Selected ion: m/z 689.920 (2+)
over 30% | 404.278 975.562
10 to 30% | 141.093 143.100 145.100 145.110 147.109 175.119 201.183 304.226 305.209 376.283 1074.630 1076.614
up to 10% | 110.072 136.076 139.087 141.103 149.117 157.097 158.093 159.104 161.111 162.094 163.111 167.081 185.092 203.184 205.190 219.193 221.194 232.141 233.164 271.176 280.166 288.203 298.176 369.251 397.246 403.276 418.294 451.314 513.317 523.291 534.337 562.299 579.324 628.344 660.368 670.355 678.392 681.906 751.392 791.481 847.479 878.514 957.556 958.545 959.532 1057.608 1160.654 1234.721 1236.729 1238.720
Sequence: [iTRAQ8plex]-VPSLVGSFIR - 99%
Mods: an iTRAQ 8-plex tag on the N-terminus | Elemental formula: C57[13C]7H107N16[15N]O16 | Cleavages seen: 7 of 9 | Source protein: Glutathione S-transferase omega-1 (GSTO1, P78417) | Position in protein: 123-132 | Measured neutral mass: 1377.825 Da | Stretches of unproven order: G6-F8
Explained peaks: 175.119: y1+ +R; 288.203: y2+ +I; 579.324: y5+ +GSF; 678.392: y6+ +V; 791.481: y7+ +L; 878.514: y8+ +S; 975.562: y9+ +P; 404.278: b1+ +[iTRAQ8plex]-V; 158.093: y1-NH3+; 271.176: y2-NH3+; 562.299: y5-NH3+; 957.556: y9-H2O+; 376.283: a1+; 157.097: int(VG); 167.081: int(PS-H2O); 185.092: int(PS); 280.166: int(PSL-H2O); 298.176: int(PSL); 397.246: int(PSLV)

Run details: Species: Homo sapiens. Sample conditions: material: uterosacral ligament connective tissue. Enzyme used for proteolysis: trypsin. Analysis was carried out on Q Exactive.